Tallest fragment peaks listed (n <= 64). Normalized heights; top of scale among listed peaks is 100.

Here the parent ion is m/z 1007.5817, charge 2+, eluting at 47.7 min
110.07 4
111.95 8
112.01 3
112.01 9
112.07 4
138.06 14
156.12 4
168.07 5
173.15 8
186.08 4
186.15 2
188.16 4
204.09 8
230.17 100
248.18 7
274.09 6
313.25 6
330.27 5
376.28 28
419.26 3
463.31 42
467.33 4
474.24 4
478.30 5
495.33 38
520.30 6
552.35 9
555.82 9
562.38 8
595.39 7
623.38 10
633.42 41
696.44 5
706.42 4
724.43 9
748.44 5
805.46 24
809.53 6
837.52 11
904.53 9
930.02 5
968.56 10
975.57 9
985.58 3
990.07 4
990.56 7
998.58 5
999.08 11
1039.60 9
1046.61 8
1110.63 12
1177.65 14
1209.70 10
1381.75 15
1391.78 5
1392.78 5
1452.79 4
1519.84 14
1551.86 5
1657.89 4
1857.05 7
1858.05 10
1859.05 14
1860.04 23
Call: K[+229.1629]HGATIMAAVGDAVSK[+229.1629]
Chance of being right: 99%
Chemical formula: C82[13C]8H154N22[15N]2O25S | Backbone bonds with an ion: 14 of 15 | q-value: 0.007 | Residues the ladder does not order: K1-H2
Fragment ions:
* 230.17 = intact tag
* 463.31 = y2
* 633.42 = y4
* 495.33 = b2
* 376.28 = y1
* 805.46 = y6
* 1381.75 = b12
* 1177.65 = y10
* 1519.84 = y14
* 1110.63 = b9
* 837.52 = b6
* 999.08 = p-NH3^2
* 623.38 = b4
* 968.56 = b7
* 1209.70 = b10
* 724.43 = b5
* 555.82 = b9^2
* 552.35 = b3
* 1039.60 = b8
* 975.57 = y8
* 904.53 = y7
* 1046.61 = y9
* 562.38 = y3
* 595.39 = a4
* 809.53 = a6
* 520.30 = b8^2
* 998.58 = p-H2O^2
* 478.30 = b2-NH3
* 748.44 = y5
* 696.44 = a5
* 330.27 = a1
* 1392.78 = y12 13C
* 1551.86 = b14
* 1391.78 = y12
* 706.42 = b5-H2O
* 467.33 = a2
* 1452.79 = b13
* 110.07 = immonium H

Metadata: This sample is of Oreochromis niloticus niloticus origin. Experimental condition: fraction: 5. Proteins were proteolysed with trypsin. MS instrument: Q Exactive | fragmentation: HCD.